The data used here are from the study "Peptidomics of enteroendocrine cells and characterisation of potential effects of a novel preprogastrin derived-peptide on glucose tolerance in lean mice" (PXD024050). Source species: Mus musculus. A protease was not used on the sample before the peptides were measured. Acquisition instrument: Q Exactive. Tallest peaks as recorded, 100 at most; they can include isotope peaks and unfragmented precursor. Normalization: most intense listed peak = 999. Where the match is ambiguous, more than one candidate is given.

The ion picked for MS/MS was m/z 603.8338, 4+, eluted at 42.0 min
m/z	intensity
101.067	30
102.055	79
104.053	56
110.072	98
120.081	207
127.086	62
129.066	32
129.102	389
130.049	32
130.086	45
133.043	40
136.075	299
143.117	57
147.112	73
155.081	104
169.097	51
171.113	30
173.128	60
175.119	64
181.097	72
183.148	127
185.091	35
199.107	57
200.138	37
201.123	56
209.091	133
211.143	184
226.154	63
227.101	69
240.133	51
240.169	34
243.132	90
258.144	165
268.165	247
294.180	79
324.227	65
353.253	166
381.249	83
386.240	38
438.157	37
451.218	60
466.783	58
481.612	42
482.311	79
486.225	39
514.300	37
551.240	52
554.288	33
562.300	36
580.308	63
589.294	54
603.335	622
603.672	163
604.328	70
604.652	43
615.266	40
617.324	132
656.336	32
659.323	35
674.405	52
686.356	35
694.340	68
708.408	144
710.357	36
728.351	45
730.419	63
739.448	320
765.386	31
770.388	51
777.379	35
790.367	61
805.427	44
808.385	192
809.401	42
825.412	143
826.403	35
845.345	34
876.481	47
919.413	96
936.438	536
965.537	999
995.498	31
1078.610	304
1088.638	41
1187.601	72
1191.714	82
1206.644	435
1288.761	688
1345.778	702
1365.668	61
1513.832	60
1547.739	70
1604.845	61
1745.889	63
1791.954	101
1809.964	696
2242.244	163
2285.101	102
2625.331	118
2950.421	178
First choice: EPLEKDNQLGPLLPEPKQKPAA, near certain, 99%
Modifications: none
Monoisotopic mass: 2411.3060 Da
Intensity explained: 42%
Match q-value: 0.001
Protein: Proline-rich acidic protein 1 (Prap1, Q80XD8)
Protein positions: 51-72
Taxon: Mus musculus
Neutral mass: 2411.306 Da
Order not shown by the fragments: E1-P2, L3-N7, Q8-L9, P14-E15, P16-K17, P20-A22
Ion assignments:
ion	m/z
y3	258.144
y4	386.240
y5	514.300
y7	739.448
y9	965.537
y10	1078.610
y11	1191.714
y12	1288.761
y13	1345.778
b2	227.101
b7	826.403
y3-H2O	240.133
b2-H2O	209.091
b4-H2O	451.218
b5-NH3	580.308
b6-H2O	694.340
b7-H2O	808.385
b8-H2O	936.438
a1	102.055
a2	199.107
internal LGP	268.165
internal PLL	324.227
internal LGPL	381.249
internal PKQK	482.311
internal PEPKQK	708.408